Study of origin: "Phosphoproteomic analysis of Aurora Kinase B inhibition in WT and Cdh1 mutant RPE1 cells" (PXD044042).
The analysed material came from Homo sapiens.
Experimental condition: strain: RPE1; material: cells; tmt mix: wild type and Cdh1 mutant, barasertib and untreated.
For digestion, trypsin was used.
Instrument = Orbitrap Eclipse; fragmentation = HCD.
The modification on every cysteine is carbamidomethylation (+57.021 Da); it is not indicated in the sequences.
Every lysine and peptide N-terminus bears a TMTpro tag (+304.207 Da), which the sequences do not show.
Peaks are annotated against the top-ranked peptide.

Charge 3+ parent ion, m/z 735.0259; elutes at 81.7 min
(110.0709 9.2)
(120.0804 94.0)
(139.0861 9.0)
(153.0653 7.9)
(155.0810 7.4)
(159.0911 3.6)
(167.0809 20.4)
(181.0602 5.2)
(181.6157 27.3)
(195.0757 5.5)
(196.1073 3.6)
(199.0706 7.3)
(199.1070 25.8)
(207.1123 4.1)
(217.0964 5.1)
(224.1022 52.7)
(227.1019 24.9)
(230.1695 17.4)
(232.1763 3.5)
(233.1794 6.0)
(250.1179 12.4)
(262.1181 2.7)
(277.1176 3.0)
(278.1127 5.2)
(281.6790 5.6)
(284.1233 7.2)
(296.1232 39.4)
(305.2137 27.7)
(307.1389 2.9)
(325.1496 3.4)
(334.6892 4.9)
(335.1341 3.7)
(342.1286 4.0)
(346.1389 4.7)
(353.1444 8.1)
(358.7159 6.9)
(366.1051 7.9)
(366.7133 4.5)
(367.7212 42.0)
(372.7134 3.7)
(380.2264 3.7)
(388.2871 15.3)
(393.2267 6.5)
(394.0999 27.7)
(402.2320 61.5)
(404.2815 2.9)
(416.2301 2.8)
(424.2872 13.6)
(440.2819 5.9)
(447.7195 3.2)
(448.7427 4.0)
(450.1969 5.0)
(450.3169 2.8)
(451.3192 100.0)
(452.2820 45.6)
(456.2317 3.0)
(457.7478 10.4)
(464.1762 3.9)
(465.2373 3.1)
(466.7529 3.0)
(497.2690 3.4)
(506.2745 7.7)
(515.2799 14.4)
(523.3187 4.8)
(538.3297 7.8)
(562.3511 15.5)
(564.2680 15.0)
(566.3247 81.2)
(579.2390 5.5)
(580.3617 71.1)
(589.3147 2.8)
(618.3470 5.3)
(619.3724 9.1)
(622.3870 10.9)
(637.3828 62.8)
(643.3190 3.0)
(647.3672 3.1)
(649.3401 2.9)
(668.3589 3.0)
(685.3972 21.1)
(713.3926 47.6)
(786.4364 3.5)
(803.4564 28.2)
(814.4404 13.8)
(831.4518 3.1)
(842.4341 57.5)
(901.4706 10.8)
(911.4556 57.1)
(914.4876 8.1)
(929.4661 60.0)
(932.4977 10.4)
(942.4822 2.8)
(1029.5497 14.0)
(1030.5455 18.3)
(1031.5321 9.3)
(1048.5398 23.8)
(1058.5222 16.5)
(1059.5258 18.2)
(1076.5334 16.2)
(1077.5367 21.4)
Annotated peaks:
F immonium 120.0804
int. PG 155.0810
int. PE-28 199.1070
int. PE 227.1019
int. NF 262.1181
int. FE 277.1176
y2-18(2+) 281.6790
int. PGE 284.1233
cleaved tag 305.2137
y4-18(2+) 358.7159
y4(2+) 367.7212
int. PES[+79.9663] 394.0999
y5-98(2+) 402.2320
a1 424.2872
y1 451.3192
b1 452.2820
y6-98(2+) 466.7529
y7-98(2+) 515.2799
a2 538.3297
y2-18 562.3511
y7(2+) 564.2680
b2 566.3247
y2 580.3617
y3-18 619.3724
y3 637.3828
a3 685.3972
b3 713.3926
y5-98 803.4564
a4 814.4404
b4 842.4341
a5 901.4706
b5-18 911.4556
b5 929.4661
y6-98 932.4977
y7-98 1029.5497
a6 1048.5398
b6-18 1058.5222
b6-18 iso1 1059.5258
b6 1076.5334
b6 iso1 1077.5367
Best match: FNFESFPES[+79.9663]PGEK
Estimated confidence: very high
Also possible: -
Monoisotopic mass: 2202.0531 Da
Precursor error: +1.2 ppm
Backbone bonds with an ion: 10 of 12
Protein match: Trafficking protein particle complex subunit 9 (TRAPPC9, Q96Q05)
Location: 945-957
Precursor neutral mass: 2202.056 Da